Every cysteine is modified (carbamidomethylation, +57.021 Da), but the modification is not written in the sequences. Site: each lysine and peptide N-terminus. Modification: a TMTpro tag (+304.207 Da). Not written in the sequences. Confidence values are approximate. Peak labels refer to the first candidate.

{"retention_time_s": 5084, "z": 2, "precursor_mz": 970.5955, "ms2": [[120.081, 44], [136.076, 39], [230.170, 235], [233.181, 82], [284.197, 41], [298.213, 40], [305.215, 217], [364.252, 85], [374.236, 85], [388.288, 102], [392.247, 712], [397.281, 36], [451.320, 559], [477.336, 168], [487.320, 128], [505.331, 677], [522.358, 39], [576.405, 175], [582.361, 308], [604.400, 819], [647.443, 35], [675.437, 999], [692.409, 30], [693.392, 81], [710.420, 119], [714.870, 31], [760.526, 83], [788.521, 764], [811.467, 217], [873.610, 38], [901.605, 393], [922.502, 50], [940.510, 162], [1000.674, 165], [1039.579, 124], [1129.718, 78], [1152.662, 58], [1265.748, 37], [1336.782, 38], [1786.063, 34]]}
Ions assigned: {"284.197": "LVA internal", "298.213": "ALL internal", "305.215": "intact tag", "364.252": "a1+", "392.247": "b1+", "397.281": "LVAL internal", "451.320": "y1+", "477.336": "a2+", "487.320": "b2-H2O+", "505.331": "b2+", "576.405": "a3+", "582.361": "y2+", "604.400": "b3+", "647.443": "a4+", "675.437": "b4+", "692.409": "y3-H2O+", "693.392": "y3-NH3+", "710.420": "y3+", "760.526": "a5+", "788.521": "b5+", "811.467": "y4+", "873.610": "a6+", "901.605": "b6+", "922.502": "y5-H2O+", "940.510": "y5+", "1000.674": "b7+", "1039.579": "y6+", "1129.718": "b8+", "1152.662": "y7+", "1265.748": "y8+", "1336.782": "y9+"}
Top candidate: SLVALLVETQMK - confident
Calculated mass: 1939.1673 Da
Bond coverage: 11 of 11
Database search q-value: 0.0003
Measured neutral mass: 1939.176 Da

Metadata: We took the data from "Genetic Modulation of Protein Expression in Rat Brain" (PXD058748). Biological source: Rattus norvegicus. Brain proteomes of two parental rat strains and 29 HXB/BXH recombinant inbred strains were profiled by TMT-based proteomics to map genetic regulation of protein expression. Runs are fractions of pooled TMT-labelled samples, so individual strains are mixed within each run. Sample conditions: material: whole brain. Digestion was done with trypsin. The instrument was Orbitrap Fusion, and the fragmentation method was HCD.